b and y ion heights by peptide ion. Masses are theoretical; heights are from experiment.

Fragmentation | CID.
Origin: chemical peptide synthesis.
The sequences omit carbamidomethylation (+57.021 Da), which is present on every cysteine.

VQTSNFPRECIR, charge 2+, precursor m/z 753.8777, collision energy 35
228.134	163	b2
288.203	108	y2
329.182	118	b3
416.214	88	b4
448.234	999	y3
489.253	348	y7++
530.257	40	b5
530.265	40	b9++
546.274	204	y8++
577.276	562	y4
589.790	275	y9++
640.314	506	y10++
666.822	39	b11++
677.325	248	b6
704.344	168	y11++
733.377	8	y5
830.430	359	y6
930.479	236	b8
977.499	87	y7
1059.522	631	b9
1091.542	23	y8
1178.573	69	y9
1219.552	273	b10
1279.621	121	y10
1332.636	825	b11

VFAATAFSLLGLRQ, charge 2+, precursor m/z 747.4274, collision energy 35
247.144	23	b2
303.178	244	y2
318.181	36	b3
389.218	24	b4
416.262	125	y3
473.283	657	y4
490.266	26	b5
553.322	15	y10++
561.303	110	b6
586.367	242	y5
674.393	999	b13++
697.893	5	y13++
699.451	96	y6
708.372	90	b7
786.483	195	y7
795.404	35	b8
908.488	90	b9
933.552	268	y8
1004.589	171	y9
1021.572	343	b10
1078.593	107	b11
1105.636	79	y10
1176.674	38	y11
1191.677	270	b12
1247.711	35	y12
1347.778	661	b13

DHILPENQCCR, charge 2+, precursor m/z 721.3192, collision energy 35
253.093	196	b2
335.150	9	y2
353.182	3	b6++
366.177	472	b3
369.145	5	y5++
410.203	2	b7++
433.666	5	y6++
474.233	10	b8++
479.261	318	b4
482.192	20	y7++
495.180	32	y3
538.734	28	y8++
554.248	3	b9++
576.314	27	b5
595.276	14	y9++
623.239	13	y4
634.263	8	b10++
663.806	124	y10++
705.357	34	b6
737.282	29	y5
819.400	8	b7
866.324	11	y6
947.458	27	b8
963.377	999	y7
1076.461	346	y8
1107.489	2	b9
1189.545	115	y9
1267.519	10	b10

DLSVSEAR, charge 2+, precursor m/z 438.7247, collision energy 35
175.119	24	y1
229.118	260	b2
246.156	74	y2
281.153	7	y5++
316.150	147	b3
324.669	26	y6++
375.199	106	y3
381.211	21	y7++
415.219	113	b4
462.231	817	y4
502.251	46	b5
561.299	268	y5
631.293	28	b6
648.331	999	y6
702.330	17	b7
761.415	3	y7

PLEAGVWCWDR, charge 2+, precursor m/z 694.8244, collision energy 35
211.144	93	b2
290.146	37	y2
340.187	219	b3
411.224	177	b4
461.205	4	y6++
468.245	76	b5
476.225	76	y3
489.716	4	y7++
525.235	21	y8++
567.314	372	b6
589.756	26	y9++
636.256	291	y4
646.298	35	y10++
753.393	117	b7
822.335	999	y5
913.424	30	b8
921.404	215	y6
978.425	660	y7
1049.462	485	y8
1099.503	38	b9
1178.505	622	y9
1214.530	119	b10
1291.589	79	y10

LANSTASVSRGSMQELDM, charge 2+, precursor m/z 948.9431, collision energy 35
265.085	5	y2
299.171	14	b3
378.169	29	y3
386.203	20	b4
487.251	47	b5
494.265	11	b10++
507.212	69	y4
558.288	26	b6
566.291	30	b12++
577.252	32	y10++
635.271	109	y5
645.320	41	b7
670.303	40	y12++
695.841	81	b14++
705.821	29	y13++
744.389	78	b8
756.345	24	y14++
760.362	434	b15++
766.311	86	y6
816.904	316	b16++
831.421	150	b9
853.343	75	y7
856.883	170	y16++
874.418	999	b17++
892.401	122	y17++
910.365	202	y8
987.522	258	b10
1044.543	72	b11
1066.466	121	y9
1131.575	194	b12
1153.498	325	y10
1252.566	65	y11
1262.616	386	b13
1339.598	164	y12
1390.674	266	b14
1410.635	92	y13
1511.683	24	y14
1519.717	118	b15
1598.715	20	y15
1632.801	14	b16
1712.758	6	y16

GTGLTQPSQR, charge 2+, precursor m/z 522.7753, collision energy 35
159.076	5	b2
175.119	19	y1
216.098	16	b3
303.178	13	y2
308.164	4	y5++
329.182	109	b4
358.688	29	y6++
390.210	20	y3
415.230	25	y7++
430.230	197	b5
443.741	114	y8++
487.262	999	y4
494.265	14	y9++
558.288	252	b6
615.321	306	y5
655.341	9	b7
716.369	528	y6
742.373	7	b8
829.453	12	y7
870.432	23	b9
886.474	41	y8

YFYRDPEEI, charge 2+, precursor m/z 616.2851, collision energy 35
261.145	27	y2
311.139	123	b2
373.169	3	b5++
390.187	9	y3
461.219	5	y7++
474.202	23	b3
486.217	44	b7++
487.240	124	y4
534.753	17	y8++
550.738	999	b8++
602.267	44	y5
630.303	64	b4
745.330	150	b5
758.368	50	y6
842.383	13	b6
921.431	327	y7
971.426	216	b7
1068.500	14	y8
1100.468	150	b8

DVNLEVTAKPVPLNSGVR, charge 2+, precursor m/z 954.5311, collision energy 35
274.187	1	y2
329.146	30	b3
331.209	2	y3
418.241	7	y4
442.230	26	b4
532.284	9	y5
533.822	5	y10++
534.290	3	b10++
569.341	2	y11++
571.272	51	b5
619.864	5	y12++
632.351	1	b12++
645.368	4	y6
669.399	30	y13++
670.341	46	b6
733.920	18	y14++
742.421	186	y7
771.388	34	b7
789.430	9	b15++
790.462	20	y15++
841.489	20	y8
842.425	44	b8
847.483	39	y16++
897.018	70	y17++
938.542	999	y9
970.520	1	b9
1066.637	248	y10
1067.573	99	b10
1137.674	135	y11
1166.642	34	b11
1238.722	219	y12
1263.694	1	b12
1337.790	79	y13
1376.778	4	b13
1466.833	37	y14
1490.821	5	b14
1577.853	1	b15
1579.917	4	y15
1634.875	2	b16
1693.960	2	y16
1733.943	11	b17

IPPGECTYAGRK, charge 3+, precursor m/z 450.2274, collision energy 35
147.113	9	y1
180.621	1	y3++
211.144	592	b2
216.140	66	y4++
297.672	23	y5++
303.214	6	y2
308.197	11	b3
348.195	3	y6++
360.235	34	y3
365.218	10	b4
428.211	61	y7++
431.272	94	y4
492.732	8	y8++
494.261	14	b5
521.243	76	y9++
594.336	14	y5
601.785	25	b11++
618.296	999	y11++
654.292	7	b6
695.383	3	y6
755.339	19	b7
855.414	5	y7
918.403	3	b8
1041.478	1	y9

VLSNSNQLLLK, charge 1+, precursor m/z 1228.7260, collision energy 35
373.281	32	y3
414.235	12	b4
486.365	213	y4
501.267	31	b5
614.424	181	y5
615.310	78	b6
728.466	198	y6
743.368	232	b7
815.499	260	y7
856.452	508	b8
929.541	250	y8
969.536	999	b9
1016.573	884	y9
1082.620	717	b10
1129.658	105	y10

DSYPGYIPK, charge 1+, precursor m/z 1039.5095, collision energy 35
357.250	78	y3
366.130	4	b3
463.182	3	b4
520.204	48	b5
520.313	48	y4
577.334	26	y5
674.387	999	y6
683.267	490	b6
796.351	873	b7
837.451	151	y7
893.404	35	b8
924.483	725	y8

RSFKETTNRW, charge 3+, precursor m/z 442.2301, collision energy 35
181.103	1	y2++
196.108	23	b3++
205.097	96	y1
238.124	1	y3++
244.140	84	b2
260.156	103	b4++
288.648	86	y4++
324.677	865	b5++
339.172	72	y5++
361.198	265	y2
375.201	276	b6++
391.209	611	b3
403.693	35	y6++
425.725	66	b7++
467.741	43	y7++
475.241	523	y3
482.746	38	b8++
519.304	966	b4
541.275	42	y8++
560.797	241	b9++
576.289	835	y4
648.346	146	b5
677.337	999	y5
749.394	7	b6
806.379	216	y6
934.474	2	y7
1081.542	1	y8

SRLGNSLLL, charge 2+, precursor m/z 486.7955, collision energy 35
244.140	44	b2
245.186	315	y2
308.164	1	b6++
357.224	15	b3
358.270	26	y3
364.706	81	b7++
421.248	999	b8++
443.279	6	y8++
445.302	28	y4
528.289	62	b5
559.345	3	y5
615.321	33	b6
616.366	20	y6
728.405	588	b7
729.451	255	y7
841.489	500	b8